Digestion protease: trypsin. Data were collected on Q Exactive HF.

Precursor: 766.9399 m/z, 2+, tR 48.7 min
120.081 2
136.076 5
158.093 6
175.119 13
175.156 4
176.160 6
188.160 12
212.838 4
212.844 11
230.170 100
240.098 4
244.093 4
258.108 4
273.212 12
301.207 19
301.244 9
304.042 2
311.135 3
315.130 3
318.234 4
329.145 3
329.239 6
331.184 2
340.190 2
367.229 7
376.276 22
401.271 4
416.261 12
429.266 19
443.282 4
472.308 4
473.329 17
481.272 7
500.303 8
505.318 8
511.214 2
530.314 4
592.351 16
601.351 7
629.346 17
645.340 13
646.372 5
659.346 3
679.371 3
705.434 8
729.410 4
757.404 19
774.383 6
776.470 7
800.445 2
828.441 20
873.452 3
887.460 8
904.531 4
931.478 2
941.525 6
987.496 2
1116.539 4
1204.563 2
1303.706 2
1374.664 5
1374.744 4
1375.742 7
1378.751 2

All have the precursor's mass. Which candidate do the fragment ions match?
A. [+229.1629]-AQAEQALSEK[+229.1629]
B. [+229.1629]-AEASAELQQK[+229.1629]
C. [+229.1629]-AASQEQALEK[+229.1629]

Best fit: A
b and y ions with a match: 13 for A, 3 for B and 3 for C.

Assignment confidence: high
Interpreted peaks:
- 376.28: y1
- 505.32: y2
- 592.35: y3
- 705.43: y4
- 776.47: y5
- 904.53: y6
- 301.21: b1
- 429.27: b2
- 500.30: b3
- 629.35: b4
- 757.40: b5
- 828.44: b6
- 941.53: b7
- 273.21: a1
- 401.27: a2
- 472.31: a3
- 601.35: a4
- 729.41: a5
- 800.45: a6
- 311.14: internal QAE-H2O
- 329.15: internal QAE
- 230.17: tag ion
Likely interfering peptide: [+229.1629]-VNSDEVGGEALGR (2+, m/z 766.40): y1 175.12, y4 416.26, b2 443.28, b3 530.31, b4 645.34, y7 659.35, b5 774.38, b6 873.45, y9 887.46, b8 987.50, b9 1116.54